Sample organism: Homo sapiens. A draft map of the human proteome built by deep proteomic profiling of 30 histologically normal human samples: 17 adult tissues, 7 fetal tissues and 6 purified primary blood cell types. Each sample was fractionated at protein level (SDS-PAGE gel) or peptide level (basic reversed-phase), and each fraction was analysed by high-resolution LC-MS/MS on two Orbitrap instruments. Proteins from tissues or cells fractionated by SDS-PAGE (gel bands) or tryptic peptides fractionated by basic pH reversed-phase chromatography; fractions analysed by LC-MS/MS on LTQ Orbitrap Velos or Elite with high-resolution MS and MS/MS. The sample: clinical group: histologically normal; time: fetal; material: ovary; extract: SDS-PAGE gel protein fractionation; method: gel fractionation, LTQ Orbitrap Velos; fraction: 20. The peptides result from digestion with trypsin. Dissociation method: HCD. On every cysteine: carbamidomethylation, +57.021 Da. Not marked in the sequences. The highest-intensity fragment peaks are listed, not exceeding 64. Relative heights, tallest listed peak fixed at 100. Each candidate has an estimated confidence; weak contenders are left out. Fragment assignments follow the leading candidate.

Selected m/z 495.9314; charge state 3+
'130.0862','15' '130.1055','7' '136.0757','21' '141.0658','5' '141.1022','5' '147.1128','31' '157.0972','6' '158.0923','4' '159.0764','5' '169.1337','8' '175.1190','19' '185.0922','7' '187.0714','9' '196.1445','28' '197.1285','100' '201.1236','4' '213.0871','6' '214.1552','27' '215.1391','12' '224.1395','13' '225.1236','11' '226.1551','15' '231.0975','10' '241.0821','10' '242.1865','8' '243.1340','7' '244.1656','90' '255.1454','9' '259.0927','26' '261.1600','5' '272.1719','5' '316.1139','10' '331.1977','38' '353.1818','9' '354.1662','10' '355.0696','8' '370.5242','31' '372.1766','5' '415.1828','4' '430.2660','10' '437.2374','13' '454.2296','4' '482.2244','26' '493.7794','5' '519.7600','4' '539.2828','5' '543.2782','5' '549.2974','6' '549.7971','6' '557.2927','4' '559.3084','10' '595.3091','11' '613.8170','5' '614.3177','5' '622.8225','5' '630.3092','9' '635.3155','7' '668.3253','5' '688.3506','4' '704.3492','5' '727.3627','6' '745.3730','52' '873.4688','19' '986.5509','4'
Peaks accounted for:
- y1-17, 130.09
- y1, 147.11
- y3-18^2+, 157.10
- int. GQ[+0.9840]-28, 159.08
- int. SP, 185.09
- int. GQ[+0.9840], 187.07
- a2, 214.16
- int. IE-28, 215.14
- b2-18, 224.14
- b2-17, 225.12
- y2-18, 226.16
- int. EE-28, 231.10
- int. EE-18, 241.08
- int. LK, 242.19
- int. IE, 243.13
- y2, 244.17
- int. EE, 259.09
- int. GQ[+0.9840]E, 316.11
- y3, 331.20
- b3-18, 353.18
- b3-17, 354.17
- int. IEE, 372.18
- int. GQ[+0.9840]EV, 415.18
- y4, 430.27
- y8^2+, 437.24
- b4-18, 482.22
- y9^2+, 493.78
- b9-18^2+, 519.76
- y10-18^2+, 549.30
- y10-18^2+ isotope, 549.80
- y5, 559.31
- b5-18, 595.31
- y11-18^2+, 613.82
- y11-18^2+ isotope, 614.32
- y11^2+, 622.82
- y6, 688.35
- y7-18, 727.36
- y7, 745.37
- y8, 873.47
- y9, 986.55
Interpretation: QIEELKGQ[+0.9840]EVSPK (prob. 99%)
Chemical formula: C64H108N16O24
Error: +0.1 ppm
From protein: Ubiquitin carboxyl-terminal hydrolase isozyme L1 (UCHL1, P09936)
Position in protein: 66-78
Organism: Homo sapiens
Precursor neutral mass: 1484.772 Da